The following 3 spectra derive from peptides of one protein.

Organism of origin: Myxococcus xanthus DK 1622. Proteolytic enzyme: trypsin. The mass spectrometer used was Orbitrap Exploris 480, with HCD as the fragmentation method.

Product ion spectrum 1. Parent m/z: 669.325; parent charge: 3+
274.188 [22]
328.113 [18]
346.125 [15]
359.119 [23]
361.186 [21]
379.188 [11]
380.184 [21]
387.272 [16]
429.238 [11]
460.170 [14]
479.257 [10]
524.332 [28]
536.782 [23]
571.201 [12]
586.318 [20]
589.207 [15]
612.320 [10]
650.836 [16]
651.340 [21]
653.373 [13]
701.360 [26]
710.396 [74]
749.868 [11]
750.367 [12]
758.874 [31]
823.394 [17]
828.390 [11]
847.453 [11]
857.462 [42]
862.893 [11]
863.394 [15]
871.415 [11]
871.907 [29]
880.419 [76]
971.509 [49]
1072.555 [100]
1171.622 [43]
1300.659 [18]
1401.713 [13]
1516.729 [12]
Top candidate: FVNEDTEVTNFGEHLVR - very high
Fragment annotation: 1072.56 is y9+; 880.42 is y15++; 710.40 is y6+; 971.51 is y8+; 1171.62 is y10+; 857.46 is y7+; 758.87 is y13++; 871.91 is y15-NH3++; 524.33 is y4+; 701.36 is y12++; 536.78 is y9++; 359.12 is internal NED; 274.19 is y2+; 651.34 is y11++ 13C; 361.19 is b3+; 586.32 is y10++; 1300.66 is y11+; 328.11 is internal EDT-H2O; 823.39 is y14++; 650.84 is y11++; 387.27 is y3+; 346.13 is internal EDT; 460.17 is internal NEDT; 653.37 is y5+; 1401.71 is y12+; 750.37 is y13-NH3++; 1516.73 is y13+; 429.24 is y7++; 749.87 is y13-H2O++; 871.42 is y15-H2O++

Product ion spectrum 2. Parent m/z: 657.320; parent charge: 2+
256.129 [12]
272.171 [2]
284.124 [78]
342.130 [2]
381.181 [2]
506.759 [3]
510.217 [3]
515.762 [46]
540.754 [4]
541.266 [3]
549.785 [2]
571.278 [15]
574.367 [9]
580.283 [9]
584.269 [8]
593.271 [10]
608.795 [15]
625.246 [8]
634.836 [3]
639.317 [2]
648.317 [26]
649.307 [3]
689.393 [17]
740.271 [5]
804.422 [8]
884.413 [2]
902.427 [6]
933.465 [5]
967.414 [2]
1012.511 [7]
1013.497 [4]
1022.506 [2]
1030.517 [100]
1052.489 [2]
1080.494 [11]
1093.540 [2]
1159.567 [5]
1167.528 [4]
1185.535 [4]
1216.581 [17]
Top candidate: PGEPEDDRALSK - very high
Fragment annotation: 1030.52 is y9+; 284.12 is b3+; 515.76 is y9++; 648.32 is precursor-H2O++; 689.39 is y6+; 1216.58 is y11+; 571.28 is y10-H2O++; 608.80 is y11++; 256.13 is a3+; 1080.49 is b10+; 574.37 is y5+; 580.28 is y10++; 625.25 is b6+; 584.27 is b11++; 804.42 is y7+; 1012.51 is y9-H2O+; 1159.57 is y10+; 933.47 is y8+; 740.27 is b7+; 1167.53 is b11+; 540.75 is b10++; 1013.50 is y9-NH3+; 510.22 is b5+; 506.76 is y9-H2O++; 381.18 is b4+; 342.13 is internal PED; 967.41 is b9+

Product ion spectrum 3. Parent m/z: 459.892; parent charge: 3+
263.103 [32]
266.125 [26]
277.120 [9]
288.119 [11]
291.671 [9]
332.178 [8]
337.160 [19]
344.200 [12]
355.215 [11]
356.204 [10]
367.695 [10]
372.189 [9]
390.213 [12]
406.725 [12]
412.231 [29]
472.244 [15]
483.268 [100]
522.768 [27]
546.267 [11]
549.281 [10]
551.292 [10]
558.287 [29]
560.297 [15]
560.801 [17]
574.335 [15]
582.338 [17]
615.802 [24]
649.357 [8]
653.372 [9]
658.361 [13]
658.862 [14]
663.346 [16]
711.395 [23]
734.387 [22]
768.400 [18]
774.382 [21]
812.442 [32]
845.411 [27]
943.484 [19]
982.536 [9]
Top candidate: FDATMTHIAGWK - very high
Fragment annotation: 812.44 is y7+; 263.10 is b2+; 558.29 is y10++; 522.77 is y9++; 615.80 is y11++; 711.40 is y6+; 943.48 is y8+; 472.24 is y8++; 574.34 is y5+; 406.73 is y7++; 390.21 is y3+; 288.12 is internal DAT; 356.20 is y6++; 549.28 is y10-H2O++

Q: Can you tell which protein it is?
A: 2-oxoisovalerate dehydrogenase complex, E1 component, beta subunit (MXAN_4565, Q1D3P0).

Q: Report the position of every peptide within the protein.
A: FDATMTHIAGWK (125-136), PGEPEDDRALSK (178-189), FVNEDTEVTNFGEHLVR (282-298).

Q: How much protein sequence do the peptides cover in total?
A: The protein has 352 residues and they cover 41 of them (12%).